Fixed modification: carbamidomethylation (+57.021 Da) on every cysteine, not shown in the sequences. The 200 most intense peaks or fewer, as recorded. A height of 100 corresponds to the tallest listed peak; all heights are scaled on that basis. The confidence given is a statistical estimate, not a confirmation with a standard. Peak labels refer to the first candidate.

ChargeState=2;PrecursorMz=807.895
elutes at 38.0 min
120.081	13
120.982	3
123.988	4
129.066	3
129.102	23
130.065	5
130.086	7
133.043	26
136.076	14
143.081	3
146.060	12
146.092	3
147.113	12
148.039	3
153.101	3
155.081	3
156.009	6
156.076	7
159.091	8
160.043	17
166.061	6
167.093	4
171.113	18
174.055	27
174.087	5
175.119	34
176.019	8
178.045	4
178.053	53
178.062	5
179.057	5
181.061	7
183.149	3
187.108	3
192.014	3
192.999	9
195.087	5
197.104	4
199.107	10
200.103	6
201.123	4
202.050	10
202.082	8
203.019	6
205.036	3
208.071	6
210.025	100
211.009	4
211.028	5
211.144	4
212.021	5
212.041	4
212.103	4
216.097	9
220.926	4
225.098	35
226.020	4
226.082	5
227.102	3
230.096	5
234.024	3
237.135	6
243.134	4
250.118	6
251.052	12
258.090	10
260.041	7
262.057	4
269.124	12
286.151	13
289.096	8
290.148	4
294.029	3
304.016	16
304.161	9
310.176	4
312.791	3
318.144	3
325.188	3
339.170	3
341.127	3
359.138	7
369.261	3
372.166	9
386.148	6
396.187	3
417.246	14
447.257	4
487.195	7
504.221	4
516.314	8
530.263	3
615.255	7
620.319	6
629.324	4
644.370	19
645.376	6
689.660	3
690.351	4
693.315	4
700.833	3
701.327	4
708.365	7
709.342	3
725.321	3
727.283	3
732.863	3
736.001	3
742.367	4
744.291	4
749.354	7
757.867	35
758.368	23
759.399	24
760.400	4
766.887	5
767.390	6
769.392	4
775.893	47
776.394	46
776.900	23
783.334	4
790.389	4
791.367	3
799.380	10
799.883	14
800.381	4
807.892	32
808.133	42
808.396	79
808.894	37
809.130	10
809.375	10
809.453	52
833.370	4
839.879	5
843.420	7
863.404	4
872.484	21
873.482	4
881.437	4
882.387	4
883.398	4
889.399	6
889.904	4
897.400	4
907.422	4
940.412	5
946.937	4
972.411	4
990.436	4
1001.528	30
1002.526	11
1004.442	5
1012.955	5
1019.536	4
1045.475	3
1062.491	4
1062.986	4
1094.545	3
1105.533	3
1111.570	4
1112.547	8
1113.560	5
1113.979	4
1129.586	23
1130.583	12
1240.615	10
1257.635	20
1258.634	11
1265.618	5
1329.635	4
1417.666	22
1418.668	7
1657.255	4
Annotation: 175.119: y1+, 304.161: y2+, 417.246: y3+, 907.422: y7+, 1329.635: y11+, 286.151: b2+, 708.365: b6+, 629.324: y5-CH4SO+, 843.420: y7-CH4SO+, 1004.442: y8-H2O+, 269.124: b2-NH3+, 690.351: b6-H2O+, 775.893: precursor-CH4SO++, 799.380: precursor-NH3++, 807.892: precursor++, 776.394: precursor-CH4SO++ M+1, 776.900: precursor-CH4SO++ M+2, 799.883: precursor-NH3++ M+1, 800.381: precursor-NH3++ M+2
Shortlist: {"ERPPLDVDEM[+15.9949]LER": "90%"}
PTMs: oxidation on M10
Formula: C67H111N19O25S
Bonds covered: 5 of 12
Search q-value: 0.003
From protein: NACHT, LRR and PYD domains-containing protein 2 (NLRP2, Q9NX02)
Species: Homo sapiens
Precursor neutral mass: 1613.775 Da

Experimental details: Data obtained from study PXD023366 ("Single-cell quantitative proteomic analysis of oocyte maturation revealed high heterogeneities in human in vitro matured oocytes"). The sample was obtained from Homo sapiens. The sample: material: oocyte (single cell); time: metaphase II; treatment: in vivo maturation. The digestion used trypsin. Instrument = Q Exactive HF; fragmentation = HCD.